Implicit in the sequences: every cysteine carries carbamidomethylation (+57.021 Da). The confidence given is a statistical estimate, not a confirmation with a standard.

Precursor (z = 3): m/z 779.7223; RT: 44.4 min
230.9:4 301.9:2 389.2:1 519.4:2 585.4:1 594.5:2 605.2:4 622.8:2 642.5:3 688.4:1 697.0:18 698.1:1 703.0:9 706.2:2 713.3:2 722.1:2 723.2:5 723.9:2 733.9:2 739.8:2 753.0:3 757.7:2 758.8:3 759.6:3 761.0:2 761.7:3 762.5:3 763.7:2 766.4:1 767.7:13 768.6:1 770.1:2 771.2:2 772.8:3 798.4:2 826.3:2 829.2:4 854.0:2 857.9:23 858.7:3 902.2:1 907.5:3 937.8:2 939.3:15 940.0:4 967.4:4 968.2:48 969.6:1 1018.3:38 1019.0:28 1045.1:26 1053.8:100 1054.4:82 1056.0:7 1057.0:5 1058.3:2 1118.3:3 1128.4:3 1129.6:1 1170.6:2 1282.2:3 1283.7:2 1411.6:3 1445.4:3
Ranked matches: {"TEATGYGLVYYTQEMLKANGK": 0.99}
Molecular formula: C104H161N25O34S
Matched intensity: 55%
Bond coverage: 9 of 20
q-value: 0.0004
Protein match: Glutamate dehydrogenase (C8U37_101216, A0A2T5IRC4)
Matched peaks: 230.9 = b2+, 301.9 = b3+, 605.2 = b6-H2O+, 697.0 = y19-H2O+++, 703.0 = y19+++, 723.2 = y12++, 772.8 = y13++, 829.2 = y14++, 857.9 = y15++, 939.3 = y16++, 968.2 = y17++, 1019.0 = y18++, 1045.1 = y19-H2O++, 1053.8 = y19++, 1118.3 = y20++, 1445.4 = y12+

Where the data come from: Origin (species): Trichococcus patagoniensis. The sample: strain: DSM 18806T; material: cells; treatment: growth at 0 °C; extract: French press lysate, in-gel tryptic digest; fraction: gel slice b. The protease here was trypsin. The peptide ions were fragmented by CID; the mass spectrometer was LTQ Orbitrap. The fragment scans are low resolution (about ±0.5 m/z).